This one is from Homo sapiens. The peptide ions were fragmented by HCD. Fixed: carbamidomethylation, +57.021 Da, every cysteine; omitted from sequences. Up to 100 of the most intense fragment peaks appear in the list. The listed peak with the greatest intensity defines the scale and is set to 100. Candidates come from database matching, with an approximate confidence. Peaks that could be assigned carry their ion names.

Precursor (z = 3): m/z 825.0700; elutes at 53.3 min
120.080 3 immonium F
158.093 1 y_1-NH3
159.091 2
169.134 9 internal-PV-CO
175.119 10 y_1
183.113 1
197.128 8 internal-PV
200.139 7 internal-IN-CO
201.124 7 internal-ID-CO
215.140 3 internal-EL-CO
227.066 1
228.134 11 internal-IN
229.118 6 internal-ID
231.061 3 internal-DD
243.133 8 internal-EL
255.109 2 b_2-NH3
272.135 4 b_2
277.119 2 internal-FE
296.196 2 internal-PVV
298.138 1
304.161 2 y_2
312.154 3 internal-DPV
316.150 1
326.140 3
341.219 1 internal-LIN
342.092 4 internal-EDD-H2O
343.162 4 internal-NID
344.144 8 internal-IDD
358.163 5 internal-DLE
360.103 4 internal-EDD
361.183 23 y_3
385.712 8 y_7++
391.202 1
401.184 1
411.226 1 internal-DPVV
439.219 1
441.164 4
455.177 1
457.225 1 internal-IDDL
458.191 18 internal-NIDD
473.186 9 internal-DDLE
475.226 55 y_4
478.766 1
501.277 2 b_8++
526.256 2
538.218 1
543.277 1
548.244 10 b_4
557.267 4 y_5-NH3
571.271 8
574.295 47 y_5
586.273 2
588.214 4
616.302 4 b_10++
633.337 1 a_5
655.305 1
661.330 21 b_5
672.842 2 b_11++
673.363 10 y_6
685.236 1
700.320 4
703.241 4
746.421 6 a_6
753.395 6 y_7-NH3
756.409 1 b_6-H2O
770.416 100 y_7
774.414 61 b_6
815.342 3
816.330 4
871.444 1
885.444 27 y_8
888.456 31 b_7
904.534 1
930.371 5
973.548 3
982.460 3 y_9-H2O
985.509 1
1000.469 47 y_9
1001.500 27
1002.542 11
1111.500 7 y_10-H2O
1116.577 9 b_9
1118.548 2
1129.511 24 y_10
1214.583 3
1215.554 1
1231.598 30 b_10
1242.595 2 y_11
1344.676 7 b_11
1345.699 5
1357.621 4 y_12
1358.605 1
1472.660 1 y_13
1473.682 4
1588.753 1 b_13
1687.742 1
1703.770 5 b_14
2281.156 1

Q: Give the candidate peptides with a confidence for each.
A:
1. N[Deamidated]RFELINIDDLEDDPVVNGER, probability 0.99

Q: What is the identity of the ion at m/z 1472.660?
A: The signal at m/z 1472.660 is annotated y_13: the last 13 residues (DDLEDDPVVNGER), charge 1+.

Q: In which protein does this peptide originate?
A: Ribosome quality control complex subunit TCF25 (TCF25, Q9BQ70), residues 60 to 80.